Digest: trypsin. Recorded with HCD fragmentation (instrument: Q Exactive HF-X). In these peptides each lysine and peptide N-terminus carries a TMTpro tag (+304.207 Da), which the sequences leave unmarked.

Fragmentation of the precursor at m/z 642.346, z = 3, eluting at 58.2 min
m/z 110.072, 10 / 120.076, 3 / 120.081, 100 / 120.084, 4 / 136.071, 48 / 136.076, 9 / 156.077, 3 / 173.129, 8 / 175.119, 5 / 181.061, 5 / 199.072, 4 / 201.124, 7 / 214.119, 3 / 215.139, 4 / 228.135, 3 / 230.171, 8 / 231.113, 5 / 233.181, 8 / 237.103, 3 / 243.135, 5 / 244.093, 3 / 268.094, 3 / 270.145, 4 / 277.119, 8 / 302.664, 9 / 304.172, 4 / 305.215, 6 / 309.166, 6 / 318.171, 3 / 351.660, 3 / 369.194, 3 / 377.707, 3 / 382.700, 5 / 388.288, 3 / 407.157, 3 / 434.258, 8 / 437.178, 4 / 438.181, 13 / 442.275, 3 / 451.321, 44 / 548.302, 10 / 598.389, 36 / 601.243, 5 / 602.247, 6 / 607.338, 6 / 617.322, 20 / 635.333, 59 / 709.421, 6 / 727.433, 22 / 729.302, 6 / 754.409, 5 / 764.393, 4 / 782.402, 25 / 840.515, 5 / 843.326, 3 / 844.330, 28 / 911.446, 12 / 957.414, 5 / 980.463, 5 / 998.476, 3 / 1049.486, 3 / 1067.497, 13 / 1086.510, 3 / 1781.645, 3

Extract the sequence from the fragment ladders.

The uncharged mass of the precursor at m/z 642.346 (3+) is 1924.016 Da.

y series (read from the C-terminus; start 19.018, water plus a proton):
y1 451.321: +432.303 = K(+304.21)
y2 598.389: +147.068 = F
y3 727.433: +129.044 = E
y4 840.515: +113.082 = L/I
The gap from the last y ion to the whole peptide (MH+) is 1084.51, which corresponds to residues left unassigned

b ladder, read from the N-terminal end, beginning with a proton (1.007):
b1 434.258: +433.251 = E with the terminal +304.21
b2 548.302: +114.044 = N
b3 635.333: +87.031 = S
b4 782.402: +147.069 = F
b5 911.446: +129.044 = E
b6 998.476: +87.030 = S

Joining the ladders at b 998.476 and y 840.515: 87.04 = S

Matched peptide: ENSFESSLEFK. Calculated mass: 1924.008 Da. The steps do not tell L from I, so the letters chosen there are not shown by the ladders.

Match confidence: firm, 99%
Labelled peaks:
451.321	y1
598.389	y2
727.433	y3
840.515	y4
434.258	b1
548.302	b2
635.333	b3
782.402	b4
911.446	b5
998.476	b6
709.421	y3-18
617.322	b3-18
764.393	b4-18
980.463	b6-18
1067.497	b7-18
607.338	a3
754.409	a4
173.129	int. SL-28
201.124	int. SL
215.139	int. LE-28
243.135	int. LE
277.119	int. FE
120.081	Imm-F
305.215	cleaved tag